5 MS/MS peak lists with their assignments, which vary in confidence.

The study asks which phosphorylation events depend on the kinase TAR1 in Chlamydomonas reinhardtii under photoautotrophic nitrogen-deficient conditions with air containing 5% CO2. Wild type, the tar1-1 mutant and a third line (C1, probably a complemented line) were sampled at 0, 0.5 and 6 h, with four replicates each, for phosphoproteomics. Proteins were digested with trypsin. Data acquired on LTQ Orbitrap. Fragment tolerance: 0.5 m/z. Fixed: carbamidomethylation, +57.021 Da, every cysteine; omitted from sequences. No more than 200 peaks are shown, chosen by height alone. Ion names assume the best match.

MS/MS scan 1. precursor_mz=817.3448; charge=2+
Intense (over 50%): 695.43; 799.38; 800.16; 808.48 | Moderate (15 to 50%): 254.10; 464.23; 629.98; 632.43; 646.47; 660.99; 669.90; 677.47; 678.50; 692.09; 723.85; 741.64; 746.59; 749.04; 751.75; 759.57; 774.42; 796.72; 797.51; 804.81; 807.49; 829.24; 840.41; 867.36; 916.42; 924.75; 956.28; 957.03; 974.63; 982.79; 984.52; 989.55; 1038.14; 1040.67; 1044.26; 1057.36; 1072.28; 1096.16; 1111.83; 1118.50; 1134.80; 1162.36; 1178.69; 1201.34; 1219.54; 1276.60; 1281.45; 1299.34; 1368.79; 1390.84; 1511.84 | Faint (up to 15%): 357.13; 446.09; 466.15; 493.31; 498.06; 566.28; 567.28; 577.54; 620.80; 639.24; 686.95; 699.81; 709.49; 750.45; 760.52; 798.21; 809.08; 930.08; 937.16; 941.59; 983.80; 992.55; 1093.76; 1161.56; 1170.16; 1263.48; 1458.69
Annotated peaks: 464.23 is y4; 577.54 is y5 +L; 1118.50 is y10; 1219.54 is y11 +T; 1276.60 is y12 +G; 695.43 is y13 2+ +L; 798.21 is b7; 956.28 is b9 +SA; 1057.36 is b10 +T; 1299.34 is b12 +LE; 1178.69 is y12-H3PO4; 867.36 is b8-H2O; 1281.45 is b12-H2O; 808.48 is parent-H2O 2+
Best hit: DELGTS[+79.9663]DSATLESTK, 65%; or DELGTSDS[+79.9663]ATLESTK, 25%; or DELGT[+79.9663]SDSATLESTK, 5%

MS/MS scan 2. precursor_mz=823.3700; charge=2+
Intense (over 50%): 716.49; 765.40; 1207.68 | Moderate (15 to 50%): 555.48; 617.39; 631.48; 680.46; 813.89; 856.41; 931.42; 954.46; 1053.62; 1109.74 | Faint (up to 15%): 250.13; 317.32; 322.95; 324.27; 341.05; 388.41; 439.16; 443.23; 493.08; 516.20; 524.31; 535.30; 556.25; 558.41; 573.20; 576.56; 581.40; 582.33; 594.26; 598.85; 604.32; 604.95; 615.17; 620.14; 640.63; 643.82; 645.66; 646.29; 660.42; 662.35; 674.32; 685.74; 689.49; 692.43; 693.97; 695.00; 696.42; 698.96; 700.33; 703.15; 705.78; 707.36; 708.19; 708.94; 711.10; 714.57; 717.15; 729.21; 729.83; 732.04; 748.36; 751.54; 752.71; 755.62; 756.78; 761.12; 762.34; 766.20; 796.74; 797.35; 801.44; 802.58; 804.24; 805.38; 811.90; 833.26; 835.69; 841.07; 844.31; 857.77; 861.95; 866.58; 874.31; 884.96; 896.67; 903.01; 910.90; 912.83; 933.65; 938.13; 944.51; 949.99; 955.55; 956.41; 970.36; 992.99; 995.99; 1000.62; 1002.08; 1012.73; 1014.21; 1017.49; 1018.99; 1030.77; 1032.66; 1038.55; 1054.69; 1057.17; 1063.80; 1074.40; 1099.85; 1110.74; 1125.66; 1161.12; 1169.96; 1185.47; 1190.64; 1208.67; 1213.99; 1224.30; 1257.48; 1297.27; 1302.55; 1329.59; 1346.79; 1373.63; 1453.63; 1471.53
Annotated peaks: 317.32 is y3 +AAR; 388.41 is y4 +A; 617.39 is y7 +TGA; 954.46 is y10 +S[+79.9663]GI; 1053.62 is y11 +V; 1207.68 is y13 +PG; 604.32 is y13 2+; 695.00 is y14 2+ +T[+79.9663]; 439.16 is b4; 692.43 is b7 +PGV; 1329.59 is b14; 856.41 is y10-H3PO4; 1109.74 is y13-H3PO4; 1190.64 is y13-NH3; 555.48 is y13-H3PO4 2+; 689.49 is y15-H3PO4 2+; 594.26 is b7-H3PO4; 674.32 is b7-H2O; 931.42 is b10-H3PO4; 1032.66 is b11-H3PO4; 1373.63 is b16-H3PO4; 1453.63 is b16-H2O; 1054.69 is y11 13C; 1110.74 is y13-H3PO4 13C; 1208.67 is y13 13C
Best hit: GLST[+79.9663]PGVS[+79.9663]GITGAAAAR, 65%; or GLST[+79.9663]PGVSGIT[+79.9663]GAAAAR, 25%; or GLS[+79.9663]TPGVS[+79.9663]GITGAAAAR, 10%

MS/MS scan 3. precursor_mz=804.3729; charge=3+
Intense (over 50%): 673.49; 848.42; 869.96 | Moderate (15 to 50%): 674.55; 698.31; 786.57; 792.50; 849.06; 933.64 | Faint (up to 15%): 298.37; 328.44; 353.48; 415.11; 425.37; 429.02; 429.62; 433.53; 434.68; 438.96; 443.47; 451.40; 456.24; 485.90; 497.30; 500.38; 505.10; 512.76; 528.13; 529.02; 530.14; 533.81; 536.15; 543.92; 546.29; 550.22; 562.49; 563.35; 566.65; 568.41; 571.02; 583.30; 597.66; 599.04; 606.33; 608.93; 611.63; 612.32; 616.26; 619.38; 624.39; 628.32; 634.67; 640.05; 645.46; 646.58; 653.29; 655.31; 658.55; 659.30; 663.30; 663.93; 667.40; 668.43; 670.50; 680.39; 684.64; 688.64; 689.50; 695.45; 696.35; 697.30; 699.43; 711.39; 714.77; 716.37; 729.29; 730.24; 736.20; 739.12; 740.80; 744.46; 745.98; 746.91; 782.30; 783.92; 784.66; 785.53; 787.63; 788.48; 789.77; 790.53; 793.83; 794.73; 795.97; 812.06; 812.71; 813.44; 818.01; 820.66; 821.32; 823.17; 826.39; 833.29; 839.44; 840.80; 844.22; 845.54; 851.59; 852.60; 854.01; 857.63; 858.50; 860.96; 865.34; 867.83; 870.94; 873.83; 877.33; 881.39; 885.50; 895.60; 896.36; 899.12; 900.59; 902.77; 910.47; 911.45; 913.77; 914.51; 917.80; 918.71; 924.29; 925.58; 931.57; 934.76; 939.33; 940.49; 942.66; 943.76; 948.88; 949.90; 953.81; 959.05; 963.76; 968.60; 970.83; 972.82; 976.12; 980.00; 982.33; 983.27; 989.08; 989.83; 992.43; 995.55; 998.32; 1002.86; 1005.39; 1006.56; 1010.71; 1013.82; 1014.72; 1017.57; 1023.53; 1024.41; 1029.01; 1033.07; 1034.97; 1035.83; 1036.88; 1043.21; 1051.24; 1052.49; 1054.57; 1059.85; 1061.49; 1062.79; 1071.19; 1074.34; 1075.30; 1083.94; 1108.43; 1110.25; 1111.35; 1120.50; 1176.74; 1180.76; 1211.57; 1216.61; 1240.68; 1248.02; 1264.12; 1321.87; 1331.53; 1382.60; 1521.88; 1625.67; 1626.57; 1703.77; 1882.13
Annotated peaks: 673.49 is y7; 786.57 is y8 +L; 857.63 is y9 +A; 914.51 is y10 +G; 1216.61 is y14; 848.42 is y19 2+; 1034.97 is y23 2+; 716.37 is b9; 1108.43 is b13; 1625.67 is b20; 869.96 is b21 2+ +L; 953.81 is b23 2+ +PA; 933.64 is y21-H2O 2+; 698.31 is b9-H2O; 640.05 is b15-H2O 2+; 860.96 is b21-H2O 2+; 813.44 is b10 or b20 2+; 839.44 is y9-H2O or y19-H2O 2+; 1010.71 is y12-H2O or b13-H3PO4; 674.55 is y7 13C; 699.43 is b9-H2O 13C; 787.63 is y8 13C; 1626.57 is b20 13C
Best hit: AAGSGALGMPGAS[+79.9663]STSGGGALPAASATR, 40%; or AAGSGALGMPGASSTS[+79.9663]GGGALPAASATR, 30%; or AAGSGALGMPGASS[+79.9663]TSGGGALPAASATR, 15%; or AAGSGALGMPGASST[+79.9663]SGGGALPAASATR, 15%

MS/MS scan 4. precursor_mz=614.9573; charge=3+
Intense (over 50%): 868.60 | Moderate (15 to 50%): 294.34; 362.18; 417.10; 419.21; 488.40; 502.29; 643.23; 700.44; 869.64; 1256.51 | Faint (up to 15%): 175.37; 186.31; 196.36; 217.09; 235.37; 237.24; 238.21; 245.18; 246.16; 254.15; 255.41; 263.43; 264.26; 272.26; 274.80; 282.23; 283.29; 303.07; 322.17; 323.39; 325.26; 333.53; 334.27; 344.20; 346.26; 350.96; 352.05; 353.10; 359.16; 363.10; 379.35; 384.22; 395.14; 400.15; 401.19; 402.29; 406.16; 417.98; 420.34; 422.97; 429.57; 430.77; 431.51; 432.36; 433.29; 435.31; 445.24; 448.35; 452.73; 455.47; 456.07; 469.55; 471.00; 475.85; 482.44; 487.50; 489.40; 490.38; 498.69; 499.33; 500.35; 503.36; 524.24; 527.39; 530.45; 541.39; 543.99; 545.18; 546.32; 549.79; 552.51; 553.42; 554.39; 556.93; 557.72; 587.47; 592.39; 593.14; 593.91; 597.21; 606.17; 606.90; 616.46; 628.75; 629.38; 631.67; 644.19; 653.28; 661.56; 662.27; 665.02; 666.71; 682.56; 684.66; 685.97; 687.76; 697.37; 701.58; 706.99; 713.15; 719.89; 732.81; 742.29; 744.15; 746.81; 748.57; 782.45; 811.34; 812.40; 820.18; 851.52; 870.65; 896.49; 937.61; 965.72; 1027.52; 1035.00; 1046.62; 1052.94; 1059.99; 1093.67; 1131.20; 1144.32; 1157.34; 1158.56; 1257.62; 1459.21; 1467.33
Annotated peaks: 322.17 is y2 +FR; 419.21 is y3 +P; 587.47 is y5 +PA; 294.34 is y5 2+; 700.44 is y6 +L; 868.60 is y8 +PA; 665.02 is y12 2+; 488.40 is b8 2+; 1256.51 is b11 +PAL; 401.19 is y3-H2O; 402.29 is y3-NH3; 937.61 is y9-H3PO4; 606.17 is y11-H2O 2+; 697.37 is y13-H3PO4 2+; 417.10 is b4-H3PO4; 1158.56 is b11-H3PO4; 628.75 is b11 2+ or b12-H3PO4 2+; 417.98 is b4-H3PO4 13C; 420.34 is y3 13C; 701.58 is y6 13C; 869.64 is y8 13C; 1257.62 is b11 13C
Best hit: S[+79.9663]LAYVPPS[+79.9663]PALPAPFR, 99%

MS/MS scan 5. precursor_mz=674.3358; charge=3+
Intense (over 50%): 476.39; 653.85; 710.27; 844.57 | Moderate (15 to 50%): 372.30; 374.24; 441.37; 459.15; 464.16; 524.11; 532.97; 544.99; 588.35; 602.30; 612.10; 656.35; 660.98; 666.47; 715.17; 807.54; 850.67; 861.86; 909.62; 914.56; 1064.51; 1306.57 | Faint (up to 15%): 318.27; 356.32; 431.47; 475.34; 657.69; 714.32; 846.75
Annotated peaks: 602.30 is y6; 844.57 is y8 +EL; 656.35 is y13 2+; 710.27 is b7; 1064.51 is b11; 532.97 is b11 2+; 1306.57 is b13 +LE; 653.85 is b13 2+; 909.62 is b18 2+
Best hit: SNS[+79.9663]GGNLLAAVLELPTAEGK, 55%; or S[+79.9663]NSGGNLLAAVLELPTAEGK, 35%